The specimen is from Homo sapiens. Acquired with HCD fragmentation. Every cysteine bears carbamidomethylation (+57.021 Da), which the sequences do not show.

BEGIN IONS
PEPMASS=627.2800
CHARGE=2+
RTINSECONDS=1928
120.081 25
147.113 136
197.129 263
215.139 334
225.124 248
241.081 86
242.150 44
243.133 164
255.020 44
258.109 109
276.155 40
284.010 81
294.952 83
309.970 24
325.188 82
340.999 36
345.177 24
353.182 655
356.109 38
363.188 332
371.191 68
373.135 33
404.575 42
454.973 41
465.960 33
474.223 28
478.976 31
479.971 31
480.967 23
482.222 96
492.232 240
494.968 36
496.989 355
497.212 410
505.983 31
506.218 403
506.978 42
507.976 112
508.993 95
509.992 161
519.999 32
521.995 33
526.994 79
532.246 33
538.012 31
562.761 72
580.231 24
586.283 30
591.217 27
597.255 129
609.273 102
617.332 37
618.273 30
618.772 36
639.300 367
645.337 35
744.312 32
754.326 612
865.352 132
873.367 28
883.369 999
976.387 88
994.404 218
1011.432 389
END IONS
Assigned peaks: y7 (883.369), b3-H2O (353.182), y6 (754.326), y8-H2O++ (497.212), y8++ (506.218), y8 (1011.432), y5 (639.300), a2 (215.139), y3 (363.188), b2-H2O (225.124), y4 (492.232), y8-NH3 (994.404), b2 (243.133), y1 (147.113), y7-H2O (865.352), b5-H2O (597.255), internal QE (258.109), b4-H2O (482.222), y9++ (562.761), b3 (371.191), internal LQ (242.150), y2 (276.155), precursor-NH3++ (618.772), internal QED (373.135), b6-H2O (744.312), precursor-H2O++ (618.273), y4-H2O (474.223), b7-H2O (873.367), immonium F (120.081), y3-H2O (345.177)
First choice: ELQEDFESEK - 99%
Formula: C53H80N12O23; Intensity explained: 73%; Bond coverage: 9 of 9; Observed mass: 1252.545 Da; Residues whose order the peaks leave open: none